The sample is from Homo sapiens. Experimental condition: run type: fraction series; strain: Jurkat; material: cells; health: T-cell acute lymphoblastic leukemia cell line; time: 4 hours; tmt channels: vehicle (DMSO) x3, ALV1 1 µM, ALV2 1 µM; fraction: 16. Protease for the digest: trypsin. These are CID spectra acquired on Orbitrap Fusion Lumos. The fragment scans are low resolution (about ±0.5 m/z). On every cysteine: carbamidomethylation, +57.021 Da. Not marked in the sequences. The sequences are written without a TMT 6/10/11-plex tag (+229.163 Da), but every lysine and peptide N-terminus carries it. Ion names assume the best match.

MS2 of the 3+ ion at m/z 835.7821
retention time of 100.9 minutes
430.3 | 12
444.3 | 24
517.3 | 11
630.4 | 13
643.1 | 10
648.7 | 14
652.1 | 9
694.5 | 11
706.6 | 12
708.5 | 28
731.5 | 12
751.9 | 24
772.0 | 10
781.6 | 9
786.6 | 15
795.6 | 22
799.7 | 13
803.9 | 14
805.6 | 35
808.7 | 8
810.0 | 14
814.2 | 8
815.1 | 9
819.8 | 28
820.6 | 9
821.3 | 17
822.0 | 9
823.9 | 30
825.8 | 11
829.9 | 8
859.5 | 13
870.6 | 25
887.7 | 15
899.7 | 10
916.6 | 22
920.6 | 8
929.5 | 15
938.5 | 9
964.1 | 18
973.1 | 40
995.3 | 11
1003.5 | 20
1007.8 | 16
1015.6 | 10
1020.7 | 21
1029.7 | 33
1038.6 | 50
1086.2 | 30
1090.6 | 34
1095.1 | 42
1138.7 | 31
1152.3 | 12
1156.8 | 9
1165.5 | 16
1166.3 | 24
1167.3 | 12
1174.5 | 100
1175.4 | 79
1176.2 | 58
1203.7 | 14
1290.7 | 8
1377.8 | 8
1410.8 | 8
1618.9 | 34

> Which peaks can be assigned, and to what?
y7 (859.5), y8 (916.6), y9 (1003.5), y10 (1090.6), y11 (1203.7), y12 (1290.7), y13 (1377.8), y16 (1618.9), y16++ (810.0), y18++ (938.5), y19++ (995.3), y20++ (1038.6), y21++ (1095.1), b3 (517.3), b5 (731.5), b6 (887.7), b6++ (444.3), b11++ (652.1), b12++ (708.5), b13++ (751.9), b14++ (795.6), b15++ (823.9), b18++ (973.1), b19++ (1029.7), b21++ (1166.3), b6-NH3 (870.6), b11-H2O++ (643.1), b14-H2O++ (786.6), b15-H2O++ (815.1), b17-H2O++ (920.6), b18-H2O++ (964.1), b19-H2O++ (1020.7), b2 or y3-H2O (430.3), b4 or y5-H2O (630.4), b17++ or y18-H2O++ (929.5), b20++ or y21-H2O++ (1086.2), precursor-H2O+++ (829.9)

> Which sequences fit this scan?
SISLTRPGSSSLSSGPNSILCR
Conf.: very high, 99%

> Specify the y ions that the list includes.
y7, y8, y9, y10, y11, y12, y13, y16, y18, y19, y20 and y21.